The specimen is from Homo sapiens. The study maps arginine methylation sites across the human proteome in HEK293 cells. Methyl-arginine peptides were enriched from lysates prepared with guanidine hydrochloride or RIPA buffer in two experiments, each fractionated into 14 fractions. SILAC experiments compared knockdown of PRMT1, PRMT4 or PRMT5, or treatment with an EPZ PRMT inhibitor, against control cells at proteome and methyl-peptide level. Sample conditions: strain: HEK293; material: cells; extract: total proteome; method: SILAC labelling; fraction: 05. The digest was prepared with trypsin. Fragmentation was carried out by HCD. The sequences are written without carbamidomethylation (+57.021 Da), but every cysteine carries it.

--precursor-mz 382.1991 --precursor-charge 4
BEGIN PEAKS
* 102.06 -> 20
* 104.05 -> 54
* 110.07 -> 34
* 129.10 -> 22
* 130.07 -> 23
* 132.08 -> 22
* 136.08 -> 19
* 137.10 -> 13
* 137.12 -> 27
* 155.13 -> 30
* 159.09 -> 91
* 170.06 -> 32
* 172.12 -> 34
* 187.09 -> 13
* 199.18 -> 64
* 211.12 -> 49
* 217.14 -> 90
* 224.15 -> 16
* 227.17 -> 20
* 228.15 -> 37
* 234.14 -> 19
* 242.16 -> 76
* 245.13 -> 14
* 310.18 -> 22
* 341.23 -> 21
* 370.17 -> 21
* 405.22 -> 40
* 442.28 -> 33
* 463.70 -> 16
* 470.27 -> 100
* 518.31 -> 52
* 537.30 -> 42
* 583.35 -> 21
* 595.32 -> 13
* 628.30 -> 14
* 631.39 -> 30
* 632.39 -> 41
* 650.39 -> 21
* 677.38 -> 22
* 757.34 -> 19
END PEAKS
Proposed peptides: {"ARIELWEQEHSK": "99%"}
Modifications: none | Formula: C67H104N20O21 | Calculated monoisotopic mass: 1524.7685 Da | Precursor mass error: -0.8 ppm | Share of listed intensity explained: 38% | Cleavages seen: 7 of 11 | Measured neutral mass: 1524.767 Da
Ion assignments: 234.14 y2+, 628.30 y5+, 757.34 y6+, 228.15 b2+, 341.23 b3+, 470.27 b4+, 583.35 b5+, 129.10 y1-H2O+, 370.17 y6-H2O++, 463.70 y7-NH3++, 211.12 b2-NH3+, 442.28 a4+, 102.06 imm. E, 110.07 imm. H, 159.09 imm. W